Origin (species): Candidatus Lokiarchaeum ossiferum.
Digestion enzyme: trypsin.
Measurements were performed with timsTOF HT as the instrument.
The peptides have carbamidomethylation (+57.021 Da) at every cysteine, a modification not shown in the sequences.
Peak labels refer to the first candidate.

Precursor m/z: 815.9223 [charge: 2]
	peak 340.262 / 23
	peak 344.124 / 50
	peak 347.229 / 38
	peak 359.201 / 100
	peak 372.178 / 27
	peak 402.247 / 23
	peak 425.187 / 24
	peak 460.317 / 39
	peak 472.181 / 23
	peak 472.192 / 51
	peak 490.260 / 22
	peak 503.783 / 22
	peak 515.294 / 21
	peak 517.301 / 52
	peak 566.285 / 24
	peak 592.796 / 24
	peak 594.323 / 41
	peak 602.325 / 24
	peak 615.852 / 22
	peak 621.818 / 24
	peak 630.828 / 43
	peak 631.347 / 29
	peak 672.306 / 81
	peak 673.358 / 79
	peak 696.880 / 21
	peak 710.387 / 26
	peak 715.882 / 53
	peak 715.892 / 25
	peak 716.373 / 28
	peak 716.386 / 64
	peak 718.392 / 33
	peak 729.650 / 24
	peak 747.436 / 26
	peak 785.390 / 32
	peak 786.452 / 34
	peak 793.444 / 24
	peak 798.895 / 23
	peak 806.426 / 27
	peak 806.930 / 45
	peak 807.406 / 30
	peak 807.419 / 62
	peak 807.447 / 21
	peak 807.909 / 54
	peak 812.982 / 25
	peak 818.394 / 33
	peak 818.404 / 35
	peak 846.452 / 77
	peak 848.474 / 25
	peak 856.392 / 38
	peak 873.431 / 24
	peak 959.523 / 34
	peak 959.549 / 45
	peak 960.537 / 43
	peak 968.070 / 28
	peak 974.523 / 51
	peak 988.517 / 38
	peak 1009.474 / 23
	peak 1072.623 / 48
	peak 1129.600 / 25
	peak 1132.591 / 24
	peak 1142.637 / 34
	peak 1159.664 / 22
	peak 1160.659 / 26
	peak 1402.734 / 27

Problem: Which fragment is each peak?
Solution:
m/z 347.229: y3
m/z 460.317: y4
m/z 718.392: y6
m/z 846.452: y7
m/z 959.549: y8
m/z 1072.623: y9
m/z 1159.664: y10
m/z 1402.734: y12
m/z 344.124: b3
m/z 472.181: b4
m/z 672.306: b6
m/z 785.390: b7
m/z 1142.637: y10-NH3
m/z 806.930: parent-H2O 2+
m/z 807.406: parent-NH3 2+
m/z 372.178: internal EEL
m/z 807.909: parent-NH3 2+ iso1
m/z 1160.659: y10 iso1

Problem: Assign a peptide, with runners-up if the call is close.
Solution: PMDQSLLQEELLSK
Est. probability: 0.99

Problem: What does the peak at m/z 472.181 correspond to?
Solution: m/z 472.181 = b4; the first 4 residues (PMDQ), charge 1+.